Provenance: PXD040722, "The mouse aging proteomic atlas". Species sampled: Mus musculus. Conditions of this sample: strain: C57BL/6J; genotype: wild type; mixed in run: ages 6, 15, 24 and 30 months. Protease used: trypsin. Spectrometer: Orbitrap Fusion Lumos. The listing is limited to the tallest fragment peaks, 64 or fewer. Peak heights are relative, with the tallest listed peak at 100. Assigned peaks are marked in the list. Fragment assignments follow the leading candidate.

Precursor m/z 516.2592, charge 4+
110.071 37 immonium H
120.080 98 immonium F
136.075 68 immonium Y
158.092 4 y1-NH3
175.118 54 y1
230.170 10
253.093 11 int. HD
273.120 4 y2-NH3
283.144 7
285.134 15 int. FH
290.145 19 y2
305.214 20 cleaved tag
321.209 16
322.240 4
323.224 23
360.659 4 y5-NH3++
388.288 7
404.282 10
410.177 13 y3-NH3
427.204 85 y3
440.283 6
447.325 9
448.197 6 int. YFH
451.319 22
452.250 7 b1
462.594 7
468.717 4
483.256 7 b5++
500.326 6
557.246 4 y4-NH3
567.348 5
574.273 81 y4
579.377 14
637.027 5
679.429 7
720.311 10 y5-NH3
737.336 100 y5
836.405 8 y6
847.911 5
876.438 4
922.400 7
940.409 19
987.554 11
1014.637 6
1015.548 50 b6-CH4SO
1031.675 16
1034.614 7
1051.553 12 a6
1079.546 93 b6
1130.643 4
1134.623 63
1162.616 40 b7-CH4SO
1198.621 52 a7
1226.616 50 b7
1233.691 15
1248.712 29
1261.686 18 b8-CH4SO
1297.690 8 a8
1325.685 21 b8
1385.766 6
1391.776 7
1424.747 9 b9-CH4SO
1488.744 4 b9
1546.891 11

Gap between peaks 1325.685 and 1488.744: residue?
A residue mass of 163.063, that of tyrosine (Y), matches the observed gap of 163.059.

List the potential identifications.
1) (+304.21)-M(+15.99)IDRENFVYFHDR: near certain, 99%

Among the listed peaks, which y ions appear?
y1, y2, y3, y4, y5 and y6.